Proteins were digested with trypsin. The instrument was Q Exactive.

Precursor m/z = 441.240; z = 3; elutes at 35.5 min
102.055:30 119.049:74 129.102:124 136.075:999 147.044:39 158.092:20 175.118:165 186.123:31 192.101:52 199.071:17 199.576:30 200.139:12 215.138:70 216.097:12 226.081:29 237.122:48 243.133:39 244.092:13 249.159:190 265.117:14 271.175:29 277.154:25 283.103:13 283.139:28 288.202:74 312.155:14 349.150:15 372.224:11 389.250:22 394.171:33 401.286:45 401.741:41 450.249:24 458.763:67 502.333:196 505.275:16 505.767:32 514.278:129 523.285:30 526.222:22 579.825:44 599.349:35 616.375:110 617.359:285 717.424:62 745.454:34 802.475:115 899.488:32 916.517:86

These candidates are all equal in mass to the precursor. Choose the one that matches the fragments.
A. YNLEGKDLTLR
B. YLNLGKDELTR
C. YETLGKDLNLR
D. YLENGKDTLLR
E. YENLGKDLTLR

The answer is D.

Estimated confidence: very strong, 99%
Peak identities:
* 102.055 = imm E
* 136.075 = imm Y
* 158.092 = y1-NH3
* 175.118 = y1
* 186.123 = int(GK)
* 215.138 = int(TL)
* 216.097 = int(EN-CO)
* 226.081 = int(EN-H2O)
* 243.133 = int(LE)
* 244.092 = int(EN)
* 249.159 = a2
* 271.175 = y2-NH3
* 277.154 = b2
* 288.202 = y2
* 401.286 = y3
* 401.741 = y7^2
* 450.249 = y8-NH3^2
* 458.763 = y8^2
* 502.333 = y4
* 514.278 = y9-H2O^2
* 523.285 = y9^2
* 579.825 = y10^2
* 599.349 = y5-H2O
* 617.359 = y5
* 745.454 = y6
* 802.475 = y7
* 899.488 = y8-NH3
* 916.517 = y8